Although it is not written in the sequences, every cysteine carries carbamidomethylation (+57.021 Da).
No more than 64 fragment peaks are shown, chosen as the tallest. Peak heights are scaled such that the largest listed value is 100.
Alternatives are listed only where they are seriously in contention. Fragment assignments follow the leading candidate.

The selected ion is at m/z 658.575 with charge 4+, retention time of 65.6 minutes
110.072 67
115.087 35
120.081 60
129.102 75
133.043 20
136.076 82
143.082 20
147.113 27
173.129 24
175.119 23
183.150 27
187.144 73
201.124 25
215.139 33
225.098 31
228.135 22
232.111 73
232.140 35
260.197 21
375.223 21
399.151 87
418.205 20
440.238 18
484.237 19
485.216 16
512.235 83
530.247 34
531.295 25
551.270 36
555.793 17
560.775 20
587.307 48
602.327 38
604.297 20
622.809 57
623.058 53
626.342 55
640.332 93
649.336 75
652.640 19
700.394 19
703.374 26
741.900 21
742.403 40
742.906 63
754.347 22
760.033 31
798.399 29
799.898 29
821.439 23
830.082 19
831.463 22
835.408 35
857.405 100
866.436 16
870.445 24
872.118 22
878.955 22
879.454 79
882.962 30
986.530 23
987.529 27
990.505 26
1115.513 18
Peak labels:
| m/z | ion |
|---|---|
| 175.119 | y1 +R |
| 440.238 | y3 +HQ |
| 587.307 | y4 +F |
| 700.394 | y5 +I |
| 560.775 | y8++ +PCY |
| 835.408 | y12++ |
| 760.033 | y17+++ |
| 830.082 | y19+++ +PI |
| 622.809 | y19++++ |
| 143.082 | b2 +AA |
| 115.087 | a2 |
| 110.072 | imm. H |
| 120.081 | imm. F |
| 133.043 | imm. C(cam) |
| 136.076 | imm. Y |
| 623.058 | y19++++ isotope |
Putative IDs:
1. AAPIHEQTLYKEEPCYIFHQR isolated at M+1: high
PTMs: only the fixed ones | Theoretical neutral mass: 2629.2747 Da | Matched intensity: 25% | Observed mass: 2630.271 Da (M+1 peak)

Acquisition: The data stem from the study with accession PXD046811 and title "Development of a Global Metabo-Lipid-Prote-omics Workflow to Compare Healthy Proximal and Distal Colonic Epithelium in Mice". Sample species: Mus musculus. Conditions of this sample: genotype: wild type; health: healthy. Proteins were digested with trypsin. Tandem mass spectra were obtained on Q Exactive HF-X by means of HCD fragmentation.